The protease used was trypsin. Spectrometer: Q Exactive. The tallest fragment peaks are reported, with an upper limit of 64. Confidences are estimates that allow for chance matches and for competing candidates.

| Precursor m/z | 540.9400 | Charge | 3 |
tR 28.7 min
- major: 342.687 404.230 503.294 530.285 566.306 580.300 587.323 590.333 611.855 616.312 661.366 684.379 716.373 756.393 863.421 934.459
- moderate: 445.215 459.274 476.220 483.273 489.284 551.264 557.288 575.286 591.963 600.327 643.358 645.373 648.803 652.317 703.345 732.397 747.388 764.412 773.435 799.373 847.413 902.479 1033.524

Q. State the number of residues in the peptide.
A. Residues: 16.

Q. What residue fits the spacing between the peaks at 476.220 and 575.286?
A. The difference is 99.066, which corresponds to valine (V), residue mass 99.068.

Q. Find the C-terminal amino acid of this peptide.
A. Residue: arginine (R).

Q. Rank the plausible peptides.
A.
  TVQM[+15.9949]VQADAASVGATR (high, 99%)

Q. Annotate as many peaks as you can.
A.
| m/z | ion |
|---|---|
| 404.23 | y4 |
| 476.22 | b4 |
| 503.29 | y5 |
| 575.29 | b5 |
| 590.33 | y6 |
| 643.36 | y7-H2O |
| 661.37 | y7 |
| 703.35 | b6 |
| 732.40 | y8 |
| 847.41 | y9 |